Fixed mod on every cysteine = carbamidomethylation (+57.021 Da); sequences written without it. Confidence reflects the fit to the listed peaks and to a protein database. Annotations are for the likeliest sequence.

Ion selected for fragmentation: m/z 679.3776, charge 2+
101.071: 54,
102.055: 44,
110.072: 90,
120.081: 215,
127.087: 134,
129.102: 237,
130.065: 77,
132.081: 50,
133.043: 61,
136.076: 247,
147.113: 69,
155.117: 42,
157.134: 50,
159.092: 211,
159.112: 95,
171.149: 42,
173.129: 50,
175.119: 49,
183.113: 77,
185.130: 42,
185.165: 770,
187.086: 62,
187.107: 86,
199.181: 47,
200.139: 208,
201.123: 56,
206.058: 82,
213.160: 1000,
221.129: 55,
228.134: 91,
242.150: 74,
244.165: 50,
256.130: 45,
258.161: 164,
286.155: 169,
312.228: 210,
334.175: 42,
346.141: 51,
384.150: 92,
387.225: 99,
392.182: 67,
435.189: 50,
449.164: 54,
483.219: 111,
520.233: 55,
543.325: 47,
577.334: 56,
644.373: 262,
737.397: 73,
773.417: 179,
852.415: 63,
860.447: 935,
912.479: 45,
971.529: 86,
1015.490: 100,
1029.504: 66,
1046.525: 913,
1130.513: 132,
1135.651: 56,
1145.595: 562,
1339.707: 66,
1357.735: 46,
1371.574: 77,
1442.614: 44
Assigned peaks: [(387.225, "y(4)"), (543.325, "y(5) +R"), (644.373, "y(6) +T"), (773.417, "y(7) +E"), (860.447, "y(8) +S"), (1046.525, "y(9) +W"), (1145.595, "y(10) +V"), (213.160, "b(2) +LV"), (312.228, "b(3) +V"), (971.529, "b(8)"), (185.130, "y(2)-H2O"), (1029.504, "y(9)-NH3"), (185.165, "a(2)"), (256.130, "int(PSA)"), (258.161, "int(VW-CO)"), (286.155, "int(VW)"), (102.055, "imm(E)"), (159.092, "imm(W)")]
Rank 1: LVVWSETRPSAL - firm
Theoretical neutral mass: 1356.7402 Da
Cleavages seen: 7 of 11
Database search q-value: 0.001
Precursor neutral mass: 1356.741 Da
Order taken from the database: L1-V2, P9-L12

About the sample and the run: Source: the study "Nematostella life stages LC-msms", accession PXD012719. Derived from Nematostella vectensis. Protein digestion was performed with trypsin. Instrument used: Q Exactive. The software merged each recognised isotope cluster into one peak at charge 1.